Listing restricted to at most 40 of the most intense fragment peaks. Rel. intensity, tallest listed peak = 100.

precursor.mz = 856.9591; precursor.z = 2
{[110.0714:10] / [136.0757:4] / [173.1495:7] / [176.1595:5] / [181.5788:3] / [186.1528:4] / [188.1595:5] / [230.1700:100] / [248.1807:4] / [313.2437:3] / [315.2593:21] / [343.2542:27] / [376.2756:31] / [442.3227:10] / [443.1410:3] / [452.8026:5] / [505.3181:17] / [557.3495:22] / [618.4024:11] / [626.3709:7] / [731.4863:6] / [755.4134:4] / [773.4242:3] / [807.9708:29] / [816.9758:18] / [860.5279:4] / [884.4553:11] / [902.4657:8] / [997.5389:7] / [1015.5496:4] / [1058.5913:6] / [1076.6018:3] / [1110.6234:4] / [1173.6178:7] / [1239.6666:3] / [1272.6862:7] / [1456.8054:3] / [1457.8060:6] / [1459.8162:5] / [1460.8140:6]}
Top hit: [TMT6plex]-IVDS[Phospho]EEIIEK[TMT6plex]
Probability: 99%
PTMs: a TMT 6/10/11-plex tag on the N-terminus, phosphorylation on S4 and a TMT 6/10/11-plex tag on K10
Elemental formula: C67[13C]8H128N13[15N]2O27P
Mass error: -0.8 ppm
Share of listed intensity explained: 76%
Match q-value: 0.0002
From protein: NOT family protein, putative (PF3D7_1417200, Q8ILS4)
Position in protein: 3485-3494
Protein's organism: Plasmodium falciparum
Identified fragments: y1 +K[TMT6plex] (376.2756), y2 +E (505.3181), y3 +I (618.4024), y4 +I (731.4863), y5 +E (860.5279), b1 +[TMT6plex]-I (343.2542), b2 +V (442.3227), b3 +D (557.3495), y7-H3PO4 (1058.5913), y8-H3PO4 (1173.6178), y9-H3PO4 (1272.6862), b4-H3PO4 (626.3709), b5-H3PO4 (755.4134), b6-H3PO4 (884.4553), b7-H3PO4 (997.5389), b8-H3PO4 (1110.6234), b9-H3PO4 (1239.6666), a1 (315.2593), precursor-H3PO4++ (807.9708), intact tag (230.1700)

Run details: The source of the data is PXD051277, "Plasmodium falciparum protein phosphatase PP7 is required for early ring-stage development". Source organism: Plasmodium falciparum 3D7. Experimental condition: strain: 3D7 DiCre PP7-HA:loxP; material: schizonts (saponin-lysed parasite pellet); medium: RPMI 1640 with Albumax II in human erythrocytes; extract: SMOAC phosphopeptide enrichment, basic reversed-phase fractionation; tmt channels: vehicle (DMSO) vs rapamycin-induced PP7 disruption, 5 each; fraction: fraction 4. The sample was digested using trypsin. Instrument used: Orbitrap Eclipse. Fragmentation used: HCD.